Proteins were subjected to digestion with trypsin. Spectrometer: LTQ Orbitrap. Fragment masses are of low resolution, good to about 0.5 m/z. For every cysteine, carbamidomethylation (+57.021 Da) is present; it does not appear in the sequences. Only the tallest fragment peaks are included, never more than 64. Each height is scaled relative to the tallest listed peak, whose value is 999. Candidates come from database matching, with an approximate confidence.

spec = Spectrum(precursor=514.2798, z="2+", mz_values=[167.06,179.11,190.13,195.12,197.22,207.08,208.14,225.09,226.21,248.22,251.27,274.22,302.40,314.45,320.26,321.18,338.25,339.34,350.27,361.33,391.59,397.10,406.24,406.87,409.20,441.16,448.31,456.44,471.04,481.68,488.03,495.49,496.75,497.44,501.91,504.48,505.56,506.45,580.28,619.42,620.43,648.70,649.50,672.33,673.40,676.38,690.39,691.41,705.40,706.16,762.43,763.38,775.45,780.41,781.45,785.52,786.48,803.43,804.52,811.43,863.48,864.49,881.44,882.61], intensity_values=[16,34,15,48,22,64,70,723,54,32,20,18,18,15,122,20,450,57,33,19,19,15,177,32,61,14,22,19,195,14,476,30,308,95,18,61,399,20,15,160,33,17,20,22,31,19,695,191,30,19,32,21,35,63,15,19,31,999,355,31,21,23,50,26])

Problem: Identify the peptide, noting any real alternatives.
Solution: SHLANGSLTK (99%)

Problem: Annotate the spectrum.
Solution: 197.22 a2; 207.08 b2-H2O; 225.09 b2; 248.22 y2; 320.26 b3-H2O; 338.25 b3; 409.20 b4; 448.31 y4; 471.04 y9^2; 505.56 prec-H2O^2; 580.28 b6; 619.42 y6; 620.43 y6 isotope; 672.33 y7-H2O; 673.40 y7-NH3; 690.39 y7; 691.41 y7 isotope; 762.43 b8-H2O; 780.41 b8; 781.45 b8 isotope; 786.48 y8-NH3; 803.43 y8; 804.52 y8 isotope; 863.48 b9-H2O; 864.49 b9-NH3; 881.44 b9; 882.61 b9 isotope

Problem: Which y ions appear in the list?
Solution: y2, y4, y6, y7, y8 and y9.

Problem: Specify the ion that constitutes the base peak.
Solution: Ion y8 is the peak at m/z 803.43: the last 8 residues (LANGSLTK), charge 1+.

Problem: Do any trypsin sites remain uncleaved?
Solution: No, none.

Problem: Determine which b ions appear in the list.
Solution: b2, b3, b4, b6, b8 and b9.